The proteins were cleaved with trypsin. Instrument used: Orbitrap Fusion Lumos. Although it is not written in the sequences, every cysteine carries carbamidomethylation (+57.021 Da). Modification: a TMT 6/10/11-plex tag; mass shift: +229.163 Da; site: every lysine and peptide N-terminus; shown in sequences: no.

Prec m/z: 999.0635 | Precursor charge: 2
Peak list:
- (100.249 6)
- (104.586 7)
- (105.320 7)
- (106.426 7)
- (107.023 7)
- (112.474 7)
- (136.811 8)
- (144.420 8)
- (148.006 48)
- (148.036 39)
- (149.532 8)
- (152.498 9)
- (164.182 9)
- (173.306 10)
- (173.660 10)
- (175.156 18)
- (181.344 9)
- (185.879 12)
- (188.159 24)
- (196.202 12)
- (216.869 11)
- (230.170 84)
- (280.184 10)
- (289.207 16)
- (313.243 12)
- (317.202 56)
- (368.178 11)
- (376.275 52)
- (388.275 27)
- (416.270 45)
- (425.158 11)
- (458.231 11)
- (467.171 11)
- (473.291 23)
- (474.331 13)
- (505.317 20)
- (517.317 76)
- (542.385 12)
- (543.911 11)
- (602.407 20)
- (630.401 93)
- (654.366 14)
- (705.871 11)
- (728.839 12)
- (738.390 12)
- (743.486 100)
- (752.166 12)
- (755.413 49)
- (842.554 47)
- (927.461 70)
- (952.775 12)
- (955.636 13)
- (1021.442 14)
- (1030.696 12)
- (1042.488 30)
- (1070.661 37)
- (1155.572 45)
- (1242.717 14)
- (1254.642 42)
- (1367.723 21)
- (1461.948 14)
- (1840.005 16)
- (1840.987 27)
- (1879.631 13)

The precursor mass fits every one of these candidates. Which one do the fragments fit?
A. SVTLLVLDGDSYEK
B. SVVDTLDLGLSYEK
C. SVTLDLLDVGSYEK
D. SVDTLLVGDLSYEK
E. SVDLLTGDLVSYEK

Select A (SVTLLVLDGDSYEK).

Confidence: 99%
Peaks accounted for: y1 +K = 376.275, y2 +E = 505.317, y4 +SY = 755.413, y6 +GD = 927.461, y7 +D = 1042.488, y8 +L = 1155.572, y9 +V = 1254.642, y10 +L = 1367.723, b1 +S = 317.202, b2 +V = 416.270, b3 +T = 517.317, b4 +L = 630.401, b5 +L = 743.486, b6 +V = 842.554, b7 +L = 955.636, b8 +D = 1070.661, b10 +GD = 1242.717, y4-NH3 = 738.390, a1 = 289.207, a2 = 388.275, a4 = 602.407, tag ion = 230.170